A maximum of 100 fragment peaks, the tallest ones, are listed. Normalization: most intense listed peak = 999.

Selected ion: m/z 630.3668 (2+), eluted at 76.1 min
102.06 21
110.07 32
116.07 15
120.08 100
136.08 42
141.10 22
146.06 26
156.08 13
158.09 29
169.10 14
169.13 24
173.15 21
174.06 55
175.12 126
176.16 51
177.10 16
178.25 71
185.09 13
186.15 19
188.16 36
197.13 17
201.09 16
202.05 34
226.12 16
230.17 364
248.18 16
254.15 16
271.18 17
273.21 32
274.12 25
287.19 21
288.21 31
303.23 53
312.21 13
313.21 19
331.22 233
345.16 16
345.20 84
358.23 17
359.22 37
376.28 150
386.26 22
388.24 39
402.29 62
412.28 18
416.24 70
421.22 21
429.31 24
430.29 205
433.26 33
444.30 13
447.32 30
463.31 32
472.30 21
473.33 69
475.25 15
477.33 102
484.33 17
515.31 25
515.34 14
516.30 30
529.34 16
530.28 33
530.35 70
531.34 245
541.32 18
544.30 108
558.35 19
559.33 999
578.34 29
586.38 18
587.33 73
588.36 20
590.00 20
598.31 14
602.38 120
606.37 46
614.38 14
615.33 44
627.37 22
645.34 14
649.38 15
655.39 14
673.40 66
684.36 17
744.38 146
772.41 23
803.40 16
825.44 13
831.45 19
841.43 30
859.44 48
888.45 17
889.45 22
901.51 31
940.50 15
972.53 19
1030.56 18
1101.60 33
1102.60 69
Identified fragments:
mz,ion
175.12,y1
288.21,y2
673.40,y6
901.51,y8
359.22,b1
472.30,b2
587.33,b3
772.41,b5
859.44,b6
972.53,b7
158.09,y1-NH3
271.18,y2-NH3
655.39,y6-H2O
841.43,b6-H2O
331.22,a1
444.30,a2
559.33,a3
831.45,a6
102.06,imm(E)
230.17,tag ion
Top hit: [+229.1629]-EIDQGSLLR
ID confidence: confident
Molecular formula: C51[13C]4H95N14[15N]O18 | Share of listed intensity explained: 41% | Bonds covered: 7 of 8 | From protein: Uncharacterized protein (Dhaf_2896, B8FYJ6) | Protein positions: 158-166 | Precursor neutral mass: 1258.719 Da | Residues whose order the peaks leave open: Q4-G5

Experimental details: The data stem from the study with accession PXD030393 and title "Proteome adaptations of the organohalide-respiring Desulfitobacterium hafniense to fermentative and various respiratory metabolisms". In terms of species, the sample is from Desulfitobacterium hafniense DCB-2. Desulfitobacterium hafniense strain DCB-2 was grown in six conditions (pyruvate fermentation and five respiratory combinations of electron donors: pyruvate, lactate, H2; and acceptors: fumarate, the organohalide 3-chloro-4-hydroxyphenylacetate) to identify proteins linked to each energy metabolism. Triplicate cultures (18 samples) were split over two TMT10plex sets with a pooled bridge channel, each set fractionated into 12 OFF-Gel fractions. The digesting enzyme was trypsin. Tandem mass spectra were obtained on Orbitrap Fusion Lumos by means of HCD fragmentation.